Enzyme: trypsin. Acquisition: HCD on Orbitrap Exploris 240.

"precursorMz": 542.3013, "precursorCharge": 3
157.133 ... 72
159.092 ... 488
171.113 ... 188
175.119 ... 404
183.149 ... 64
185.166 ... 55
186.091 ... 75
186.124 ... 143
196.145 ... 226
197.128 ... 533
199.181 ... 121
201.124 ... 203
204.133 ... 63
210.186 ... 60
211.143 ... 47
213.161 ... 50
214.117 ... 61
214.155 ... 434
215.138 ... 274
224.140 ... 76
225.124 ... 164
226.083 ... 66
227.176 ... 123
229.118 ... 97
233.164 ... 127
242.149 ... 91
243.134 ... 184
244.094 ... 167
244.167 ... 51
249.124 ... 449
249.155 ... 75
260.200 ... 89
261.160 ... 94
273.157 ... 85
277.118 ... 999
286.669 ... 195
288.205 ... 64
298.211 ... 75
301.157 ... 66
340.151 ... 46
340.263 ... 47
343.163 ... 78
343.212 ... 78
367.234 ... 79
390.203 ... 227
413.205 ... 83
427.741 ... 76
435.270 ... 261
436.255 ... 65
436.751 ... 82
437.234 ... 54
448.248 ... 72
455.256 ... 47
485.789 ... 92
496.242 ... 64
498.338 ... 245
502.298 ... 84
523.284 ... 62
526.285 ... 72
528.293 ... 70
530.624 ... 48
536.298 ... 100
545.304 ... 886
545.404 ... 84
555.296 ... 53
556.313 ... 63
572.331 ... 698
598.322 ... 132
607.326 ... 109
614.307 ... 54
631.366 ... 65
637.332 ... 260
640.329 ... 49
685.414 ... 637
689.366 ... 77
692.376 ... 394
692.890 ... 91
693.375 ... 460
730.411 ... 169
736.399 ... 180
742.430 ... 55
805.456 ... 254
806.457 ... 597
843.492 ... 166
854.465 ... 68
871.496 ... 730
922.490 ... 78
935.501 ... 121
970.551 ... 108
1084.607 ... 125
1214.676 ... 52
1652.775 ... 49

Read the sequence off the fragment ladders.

The neutral mass of the precursor (m/z 542.3013, 3+) is 1623.882 Da.

y series, read from the C-terminus, beginning at water plus a proton (19.018):
y1 175.119: +156.101 = R
y2 288.205: +113.086 = L/I
y3 435.270: +147.065 = F
y4 572.331: +137.061 = H
y5 685.414: +113.083 = L/I
y6 871.496: +186.082 = W
y7 970.551: +99.055 = V
y8 1084.607: +114.056 = N
Whole peptide (MH+) minus the last y ion: 540.28 = a gap, left open

From these steps alone: [540.28 Da]NVWLHFLR. Mass does not tell L from I, so L stands for either.

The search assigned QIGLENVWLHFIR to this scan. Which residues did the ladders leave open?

540.28 = QIGLE (calculated 540.291)
Its calculated mass is 1623.889 Da, and the precursor gives 1623.882.

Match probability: 99%
Peak assignments:
159.092 → imm W
175.119 → y_1
214.155 → a_2
224.140 → b_2-H2O
225.124 → b_2-NH3
242.149 → b_2
286.669 → y_4++
288.205 → y_2
343.163 → int(ENV)
343.212 → y_5++
427.741 → y_6-NH3++
435.270 → y_3
436.255 → y_6++
485.789 → y_7++
523.284 → b_5-H2O
536.298 → precursor-H2O+++
555.296 → y_4-NH3
572.331 → y_4
598.322 → y_9-H2O++
607.326 → y_9++
637.332 → b_6-H2O
685.414 → y_5
692.376 → y_11++
736.399 → b_7-H2O
854.465 → y_6-NH3
871.496 → y_6
922.490 → b_8-H2O
970.551 → y_7
1084.607 → y_8